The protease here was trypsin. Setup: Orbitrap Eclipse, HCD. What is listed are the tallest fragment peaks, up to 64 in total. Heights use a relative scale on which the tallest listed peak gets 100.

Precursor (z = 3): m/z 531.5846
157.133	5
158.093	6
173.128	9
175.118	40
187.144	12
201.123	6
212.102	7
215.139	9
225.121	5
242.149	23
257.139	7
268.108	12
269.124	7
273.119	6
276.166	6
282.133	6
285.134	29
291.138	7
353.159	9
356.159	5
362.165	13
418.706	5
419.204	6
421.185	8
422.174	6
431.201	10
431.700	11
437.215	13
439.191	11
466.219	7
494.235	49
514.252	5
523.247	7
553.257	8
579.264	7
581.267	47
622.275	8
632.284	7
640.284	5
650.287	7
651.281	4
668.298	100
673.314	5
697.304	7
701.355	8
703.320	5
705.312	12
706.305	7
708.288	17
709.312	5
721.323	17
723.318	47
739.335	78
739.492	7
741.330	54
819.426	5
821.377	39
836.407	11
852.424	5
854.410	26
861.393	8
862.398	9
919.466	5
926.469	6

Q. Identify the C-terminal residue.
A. The residue is arginine (R).

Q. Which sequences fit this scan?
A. FHPNGSTLASSGFDR
Probability correct: 99%

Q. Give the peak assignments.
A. 158.093 (y1-NH3+), 175.118 (y1+), 187.144 (int TL-CO), 212.102 (int PN), 215.139 (int TL), 257.139 (a2+), 269.124 (int PNG), 273.119 (y2-NH3+), 282.133 (y5-H2O++), 285.134 (b2+), 291.138 (y5++), 356.159 (int PNGS), 362.165 (b7-H2O++), 418.706 (b8-H2O++), 419.204 (y3-H2O+), 437.215 (y3+), 494.235 (y4+), 553.257 (b5+), 581.267 (y5+), 622.275 (b6-H2O+), 640.284 (b6+), 650.287 (y6-H2O+), 651.281 (y6-NH3+), 668.298 (y6+), 721.323 (y7-H2O+), 723.318 (b7-H2O+), 739.335 (y7+), 741.330 (b7+), 836.407 (b8-H2O+), 852.424 (y8+), 854.410 (b8+)

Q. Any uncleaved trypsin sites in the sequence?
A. Zero missed sites.

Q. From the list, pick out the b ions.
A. b2, b5, b6, b7 and b8.

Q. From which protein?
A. U5 small nuclear ribonucleoprotein 40 kDa protein (Snrnp40, A0A8C2LIM2), residues 75 to 89.